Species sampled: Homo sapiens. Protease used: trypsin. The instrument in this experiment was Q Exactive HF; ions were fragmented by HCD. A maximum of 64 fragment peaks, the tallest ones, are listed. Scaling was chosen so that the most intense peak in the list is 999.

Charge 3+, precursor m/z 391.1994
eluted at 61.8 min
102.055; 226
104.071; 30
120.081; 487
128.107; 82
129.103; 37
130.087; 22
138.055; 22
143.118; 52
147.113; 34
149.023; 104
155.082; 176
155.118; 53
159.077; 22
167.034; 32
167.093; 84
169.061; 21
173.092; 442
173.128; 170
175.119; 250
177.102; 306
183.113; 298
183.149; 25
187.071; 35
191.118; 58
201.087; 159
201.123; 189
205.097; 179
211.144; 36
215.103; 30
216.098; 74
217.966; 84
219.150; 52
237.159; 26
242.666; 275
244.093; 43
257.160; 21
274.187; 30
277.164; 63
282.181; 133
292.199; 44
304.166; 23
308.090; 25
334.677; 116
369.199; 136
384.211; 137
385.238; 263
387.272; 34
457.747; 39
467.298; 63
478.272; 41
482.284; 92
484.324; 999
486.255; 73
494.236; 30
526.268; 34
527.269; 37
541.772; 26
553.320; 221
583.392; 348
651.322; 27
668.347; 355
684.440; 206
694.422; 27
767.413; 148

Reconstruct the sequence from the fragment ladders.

Precursor m/z 391.1994, charge 3+, neutral mass 1170.576 Da.

y series, read from the C-terminus, starting from water plus a proton (19.018):
y1 175.119: +156.101 = R
y2 369.199: +194.080 = H(+57.02)
y3 482.284: +113.085 = L/I
y4 553.320: +71.036 = A
y5 668.347: +115.027 = D
y6 767.413: +99.066 = V
Difference between MH+ and the last y ion: 404.17 = residues left unassigned

Sequence with mass gaps: [404.17 Da]VDALH[+57.0215]R. L stands for leucine or isoleucine, which have the same mass.

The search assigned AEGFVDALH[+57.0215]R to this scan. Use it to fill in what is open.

404.17 = AEGF (calculated 404.170)
Its calculated mass is 1170.578 Da, and the precursor gives 1170.576.

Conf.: highly likely, 90%
Assigned peaks: 120.081 imm F, 173.092 a2, 668.347 y5, 175.119 y1, 102.055 imm E, 553.320 y4, 201.087 b2, 767.413 y6, 384.211 y6²⁺, 369.199 y2, 334.677 y5²⁺, 482.284 y3, 486.255 y8²⁺, 277.164 y4²⁺, 457.747 y7²⁺, 494.236 int. DALH[+57.0215], 651.322 y5-NH3, 541.772 y9-H2O²⁺, 304.166 int. GFV